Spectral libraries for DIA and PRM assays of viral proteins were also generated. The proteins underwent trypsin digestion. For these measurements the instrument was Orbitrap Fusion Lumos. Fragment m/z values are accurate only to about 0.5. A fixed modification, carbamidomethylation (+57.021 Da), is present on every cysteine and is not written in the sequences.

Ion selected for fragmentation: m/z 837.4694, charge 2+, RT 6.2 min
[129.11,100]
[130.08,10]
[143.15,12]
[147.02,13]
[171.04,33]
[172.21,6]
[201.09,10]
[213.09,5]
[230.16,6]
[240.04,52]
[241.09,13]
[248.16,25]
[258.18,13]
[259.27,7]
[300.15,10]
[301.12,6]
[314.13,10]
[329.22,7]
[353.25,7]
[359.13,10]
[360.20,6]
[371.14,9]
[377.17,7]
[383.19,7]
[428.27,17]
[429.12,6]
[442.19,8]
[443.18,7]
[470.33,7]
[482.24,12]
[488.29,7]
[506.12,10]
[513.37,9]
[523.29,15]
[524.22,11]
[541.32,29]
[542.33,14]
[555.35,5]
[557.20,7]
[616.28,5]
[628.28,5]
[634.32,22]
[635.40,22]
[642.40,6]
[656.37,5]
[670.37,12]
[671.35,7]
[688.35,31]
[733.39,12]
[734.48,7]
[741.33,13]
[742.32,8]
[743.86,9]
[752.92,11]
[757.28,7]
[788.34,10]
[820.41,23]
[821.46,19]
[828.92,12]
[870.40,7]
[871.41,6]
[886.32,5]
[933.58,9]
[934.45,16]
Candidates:
1. VAEKLEALSVKEETK - 99%
Chemical formula: C73H128N18O26
Calculated mass: 1672.9247 Da
Bond coverage: 13 of 14
Precursor neutral mass: 1672.924 Da
Order not shown by the fragments: V1-A2
Identified fragments: 129.11 (y1-H2O) | 143.15 (a2) | 147.02 (y1) | 171.04 (b2) | 230.16 (y2-H2O) | 248.16 (y2) | 300.15 (b3) | 359.13 (y3-H2O) | 377.17 (y3) | 428.27 (b4) | 429.12 (b4 M+1) | 488.29 (y4-H2O) | 506.12 (y4) | 513.37 (a5) | 523.29 (b5-H2O) | 541.32 (b5) | 616.28 (y5-H2O) | 634.32 (y5) | 642.40 (a6) | 670.37 (b6) | 688.35 (y12++) | 733.39 (y6) | 734.48 (y6 M+1) | 741.33 (b7) | 742.32 (b7 M+1) | 820.41 (y7) | 933.58 (y8)